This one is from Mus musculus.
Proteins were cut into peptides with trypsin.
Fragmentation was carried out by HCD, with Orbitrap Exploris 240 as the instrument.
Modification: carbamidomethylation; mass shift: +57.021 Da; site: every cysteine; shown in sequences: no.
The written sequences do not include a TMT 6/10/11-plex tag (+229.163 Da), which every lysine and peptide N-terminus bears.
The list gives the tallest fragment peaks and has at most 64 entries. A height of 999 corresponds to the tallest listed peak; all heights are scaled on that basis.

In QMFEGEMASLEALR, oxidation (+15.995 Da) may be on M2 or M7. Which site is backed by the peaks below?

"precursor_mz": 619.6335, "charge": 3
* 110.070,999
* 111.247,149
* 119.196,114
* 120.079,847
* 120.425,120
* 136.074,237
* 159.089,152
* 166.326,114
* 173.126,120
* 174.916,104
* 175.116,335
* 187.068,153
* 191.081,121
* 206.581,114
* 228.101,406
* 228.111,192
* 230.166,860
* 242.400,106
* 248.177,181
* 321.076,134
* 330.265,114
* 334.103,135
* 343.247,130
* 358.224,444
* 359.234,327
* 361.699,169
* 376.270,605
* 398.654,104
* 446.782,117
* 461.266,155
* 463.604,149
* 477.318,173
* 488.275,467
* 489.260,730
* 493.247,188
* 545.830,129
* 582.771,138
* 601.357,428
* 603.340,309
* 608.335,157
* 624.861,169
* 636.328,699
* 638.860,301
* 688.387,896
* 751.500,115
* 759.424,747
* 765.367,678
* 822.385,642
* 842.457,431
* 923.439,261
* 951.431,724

site: M7 | peptide: QMFEGEM(ox)ASLEALR. Modification at M7 explains b2 at 489.260, b3 at 636.328 and b6 at 951.431; modification at M2 does not.

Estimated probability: 0.99
Peak identities: 120.079 [imm. F] | 175.116 [y1] | 187.068 [int EG] | 230.166 [tag ion] | 334.103 [int GEM(ox)] | 358.224 [b1] | 359.234 [y3] | 461.266 [a2] | 488.275 [y4] | 489.260 [b2] | 601.357 [y5] | 608.335 [a3] | 636.328 [b3] | 688.387 [y6] | 759.424 [y7] | 765.367 [b4] | 822.385 [b5] | 842.457 [y8-64] | 923.439 [a6] | 951.431 [b6]